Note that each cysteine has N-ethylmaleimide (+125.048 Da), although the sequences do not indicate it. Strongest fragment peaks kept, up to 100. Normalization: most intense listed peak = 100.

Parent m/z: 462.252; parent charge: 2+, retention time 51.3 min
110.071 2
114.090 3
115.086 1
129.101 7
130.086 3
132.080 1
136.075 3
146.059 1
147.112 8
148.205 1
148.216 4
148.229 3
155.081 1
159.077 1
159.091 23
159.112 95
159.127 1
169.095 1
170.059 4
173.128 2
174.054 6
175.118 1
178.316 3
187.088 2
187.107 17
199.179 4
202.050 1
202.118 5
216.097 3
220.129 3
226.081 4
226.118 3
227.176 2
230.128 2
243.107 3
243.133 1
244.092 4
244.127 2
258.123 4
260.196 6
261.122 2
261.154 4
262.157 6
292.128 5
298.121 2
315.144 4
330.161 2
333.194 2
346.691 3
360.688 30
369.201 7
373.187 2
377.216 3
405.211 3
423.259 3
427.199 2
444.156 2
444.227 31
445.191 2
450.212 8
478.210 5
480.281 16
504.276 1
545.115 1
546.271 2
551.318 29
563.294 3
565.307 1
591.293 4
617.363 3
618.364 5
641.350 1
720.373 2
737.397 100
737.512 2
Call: SVWAGYIK - firm, 99%
Mods: none | Calculated monoisotopic mass: 922.4913 Da | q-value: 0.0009 | Observed mass: 922.489 Da | Order taken from the database: S1-V2
Explained peaks:
- y1, 147.112
- y2, 260.196
- y3, 423.259
- y4, 480.281
- y5, 551.318
- y6, 737.397
- y6^2, 369.201
- b2, 187.107
- b3, 373.187
- b4, 444.227
- y1-18, 129.101
- y1-17, 130.086
- y6-17, 720.373
- y6-17^2, 360.688
- b2-18, 169.095
- a2, 159.112
- internal-WA-28, 230.128
- internal-WA, 258.123
- internal-AGY, 292.128
- internal-WAG, 315.144
- internal-AGYI, 405.211
- internal-WAGY, 478.210
- imm(Y), 136.075
- imm(W), 159.091

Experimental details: The study's record names Yarrowia lipolytica and Rhodotorula toruloides. The sample: strain: IFO0880; material: cells; method: label-free data-dependent acquisition, Orbitrap Fusion Lumos. Enzymatic digestion was performed using trypsin. The method of fragmentation was HCD.